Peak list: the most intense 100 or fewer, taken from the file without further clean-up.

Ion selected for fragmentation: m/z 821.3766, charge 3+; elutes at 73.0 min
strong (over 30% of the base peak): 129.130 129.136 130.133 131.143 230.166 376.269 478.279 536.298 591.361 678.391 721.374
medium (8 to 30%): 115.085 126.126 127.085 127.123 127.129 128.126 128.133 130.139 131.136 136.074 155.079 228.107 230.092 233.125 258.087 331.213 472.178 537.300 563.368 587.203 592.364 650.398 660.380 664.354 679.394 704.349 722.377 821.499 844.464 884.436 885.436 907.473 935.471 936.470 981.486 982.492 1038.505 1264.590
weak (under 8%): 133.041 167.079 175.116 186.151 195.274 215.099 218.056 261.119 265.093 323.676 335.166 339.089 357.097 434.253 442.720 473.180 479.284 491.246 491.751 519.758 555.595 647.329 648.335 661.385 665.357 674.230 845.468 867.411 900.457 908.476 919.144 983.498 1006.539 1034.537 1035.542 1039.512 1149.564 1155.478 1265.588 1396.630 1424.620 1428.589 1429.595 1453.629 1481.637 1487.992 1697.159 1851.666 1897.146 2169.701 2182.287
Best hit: [TMT6plex]-TFLSPC[Carbamidomethyl]VDDC[Carbamidomethyl]GPYGQC[Carbamidomethyl]K[TMT6plex]
Reliability: high, 99%
Modifications: a TMT 6/10/11-plex tag on the N-terminus, carbamidomethylation on C6, carbamidomethylation on C10, carbamidomethylation on C16 and a TMT 6/10/11-plex tag on K17; Precursor error: -16.3 ppm; Matched intensity: 89%; Cleavages seen: 15 of 16; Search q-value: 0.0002; Protein match: Transmembrane protein 8B (Tmem8b, B1AWJ5); Organism: Mus musculus
Assigned peaks: y1 = 376.269, y2 = 536.298, y3 = 664.354, y4 = 721.374, y5 = 884.436, y5^2 = 442.720, y6 = 981.486, y6^2 = 491.246, y7 = 1038.505, y7^2 = 519.758, y10 = 1428.589, b1 = 331.213, b2 = 478.279, b3 = 591.361, b4 = 678.391, b6 = 935.471, b7 = 1034.537, b8 = 1149.564, b9 = 1264.590, b10 = 1424.620, b11 = 1481.637, y3-NH3 = 647.329, y4-NH3 = 704.349, y5-NH3 = 867.411, b4-H2O = 660.380, a3 = 563.368, a4 = 650.398, a6 = 907.473, a7 = 1006.539, a10 = 1396.630, internal-GP-CO = 127.085, internal-GP = 155.079, internal-VD = 215.099, internal-C[Carbamidomethyl]G = 218.056, internal-PC[Carbamidomethyl]-CO = 230.092, internal-PY-CO = 233.125, internal-PC[Carbamidomethyl] = 258.087, internal-PY = 261.119, internal-PC[Carbamidomethyl]VD = 472.178, internal-PC[Carbamidomethyl]VDD = 587.203, imm. C(cam) = 133.041, imm. Y = 136.074, cleaved tag = 230.166, tag reporter = 126.126, tag reporter = 127.123, tag reporter = 127.129, tag reporter = 128.126, tag reporter = 128.133, tag reporter = 129.130, tag reporter = 129.136, tag reporter = 130.133, tag reporter = 130.139, tag reporter = 131.136, tag reporter = 131.143, internal-PC[Carbamidomethyl]VD iso1 = 473.180, b2 iso1 = 479.284, y6^2 iso1 = 491.751, y2 iso1 = 537.300, b3 iso1 = 592.364, b4-H2O iso1 = 661.385, y3 iso1 = 665.357, b4 iso1 = 679.394, y4 iso1 = 722.377, y5 iso1 = 885.436, a6 iso1 = 908.476, b6 iso1 = 936.470, y6 iso1 = 982.492, y6 iso2 = 983.498, b7 iso1 = 1035.542, y7 iso1 = 1039.512, b9 iso1 = 1265.588, y10 iso1 = 1429.595

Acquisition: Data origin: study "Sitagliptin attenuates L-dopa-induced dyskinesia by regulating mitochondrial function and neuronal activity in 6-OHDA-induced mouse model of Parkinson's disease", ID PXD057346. Sample species: Mus musculus. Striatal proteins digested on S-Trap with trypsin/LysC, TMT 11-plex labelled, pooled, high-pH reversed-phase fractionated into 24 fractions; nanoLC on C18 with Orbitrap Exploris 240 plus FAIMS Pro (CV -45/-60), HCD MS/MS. Sample details: run type: fraction series; material: striatum; mixed conditions: vehicle + L-dopa and sitagliptin + L-dopa; fraction: fraction 03. Protease: trypsin. Acquired on Orbitrap Exploris 240 with HCD.